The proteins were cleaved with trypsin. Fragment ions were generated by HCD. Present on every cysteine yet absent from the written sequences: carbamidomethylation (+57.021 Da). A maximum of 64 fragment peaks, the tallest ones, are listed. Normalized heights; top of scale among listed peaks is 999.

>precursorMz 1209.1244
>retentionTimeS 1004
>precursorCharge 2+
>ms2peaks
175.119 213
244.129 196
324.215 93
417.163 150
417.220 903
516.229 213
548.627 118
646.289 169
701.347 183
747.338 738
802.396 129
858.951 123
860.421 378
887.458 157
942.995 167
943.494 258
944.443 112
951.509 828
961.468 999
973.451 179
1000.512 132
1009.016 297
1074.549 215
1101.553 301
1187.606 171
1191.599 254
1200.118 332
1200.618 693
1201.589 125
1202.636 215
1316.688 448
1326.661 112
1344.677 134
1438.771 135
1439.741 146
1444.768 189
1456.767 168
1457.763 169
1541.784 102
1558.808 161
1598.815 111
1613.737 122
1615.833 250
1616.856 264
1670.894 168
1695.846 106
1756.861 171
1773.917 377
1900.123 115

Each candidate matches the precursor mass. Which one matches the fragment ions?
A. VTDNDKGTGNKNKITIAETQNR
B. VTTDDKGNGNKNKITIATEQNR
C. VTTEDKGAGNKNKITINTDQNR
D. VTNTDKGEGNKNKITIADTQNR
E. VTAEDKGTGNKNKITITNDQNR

E. Counting the matched b and y ions gives 2 for A, 2 for B, 17 for C, 2 for D and 25 for E.

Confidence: 99%
Peak identities: 175.119 (y1+), 417.220 (y3+), 646.289 (y5+), 747.338 (y6+), 860.421 (y7+), 961.468 (y8+), 1074.549 (y9+), 1202.636 (y10+), 1316.688 (y11+), 1444.768 (y12+), 1558.808 (y13+), 1615.833 (y14+), 858.951 (y15++), 1773.917 (y16+), 887.458 (y16++), 951.509 (y17++), 1009.016 (y18++), 516.229 (b5+), 701.347 (b7+), 802.396 (b8+), 973.451 (b10+), 1101.553 (b11+), 1456.767 (b14+), 1670.894 (b16+), 943.494 (b18++), 944.443 (y8-NH3+), 1541.784 (y13-NH3+), 1598.815 (y14-NH3+), 1756.861 (y16-NH3+), 942.995 (y17-NH3++), 1000.512 (y18-NH3++), 1326.661 (b13-NH3+), 1438.771 (b14-H2O+), 1439.741 (b14-NH3+), 1200.118 (prec-H2O++), 1200.618 (prec-NH3++), 244.129 (int(DK)), 417.163 (int(TAED)), 1457.763 (b14+ isotope)